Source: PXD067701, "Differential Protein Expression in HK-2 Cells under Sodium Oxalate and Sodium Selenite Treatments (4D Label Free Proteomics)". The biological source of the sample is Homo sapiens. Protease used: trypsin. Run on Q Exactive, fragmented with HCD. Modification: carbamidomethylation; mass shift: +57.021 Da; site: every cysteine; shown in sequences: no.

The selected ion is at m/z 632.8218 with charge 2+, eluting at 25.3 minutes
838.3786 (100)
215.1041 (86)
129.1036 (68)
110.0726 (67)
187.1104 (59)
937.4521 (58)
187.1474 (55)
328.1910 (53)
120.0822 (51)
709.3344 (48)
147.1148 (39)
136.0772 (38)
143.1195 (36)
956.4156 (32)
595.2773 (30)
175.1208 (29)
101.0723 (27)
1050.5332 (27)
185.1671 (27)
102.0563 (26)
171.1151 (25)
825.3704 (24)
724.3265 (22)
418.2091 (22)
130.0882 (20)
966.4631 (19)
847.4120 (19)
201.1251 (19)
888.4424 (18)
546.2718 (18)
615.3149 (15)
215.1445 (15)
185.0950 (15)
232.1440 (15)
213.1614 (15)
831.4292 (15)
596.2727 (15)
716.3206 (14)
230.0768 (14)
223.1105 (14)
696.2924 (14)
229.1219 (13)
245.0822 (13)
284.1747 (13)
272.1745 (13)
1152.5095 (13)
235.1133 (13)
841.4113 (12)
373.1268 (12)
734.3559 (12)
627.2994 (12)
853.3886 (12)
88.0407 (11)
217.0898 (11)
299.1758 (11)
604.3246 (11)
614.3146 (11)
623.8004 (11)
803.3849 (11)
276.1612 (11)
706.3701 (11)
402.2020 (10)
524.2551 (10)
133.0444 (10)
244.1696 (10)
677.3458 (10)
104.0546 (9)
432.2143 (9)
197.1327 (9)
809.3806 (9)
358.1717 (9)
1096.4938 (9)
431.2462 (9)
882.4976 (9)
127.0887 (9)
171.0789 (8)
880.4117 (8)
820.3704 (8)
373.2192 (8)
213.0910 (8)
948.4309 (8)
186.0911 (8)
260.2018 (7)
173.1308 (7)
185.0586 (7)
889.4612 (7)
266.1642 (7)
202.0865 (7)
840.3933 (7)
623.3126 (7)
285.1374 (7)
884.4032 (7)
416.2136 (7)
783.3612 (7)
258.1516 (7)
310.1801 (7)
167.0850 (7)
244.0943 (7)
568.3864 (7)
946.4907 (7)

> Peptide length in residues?
11 residues.

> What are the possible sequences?
DVLVEYQGEGR, 0.99

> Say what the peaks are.
838.3786 y7, 215.1041 b2, 187.1104 a2, 937.4521 y8, 328.1910 b3, 709.3344 y6, 136.0772 imm. Y, 175.1208 y1, 101.0723 imm. Q, 1050.5332 y9, 102.0563 imm. E, 418.2091 y4, 546.2718 y5, 232.1440 y2, 88.0407 a1, 820.3704 y7-H2O, 310.1801 b3-H2O, 244.0943 internal GEG

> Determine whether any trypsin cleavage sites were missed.
None were missed.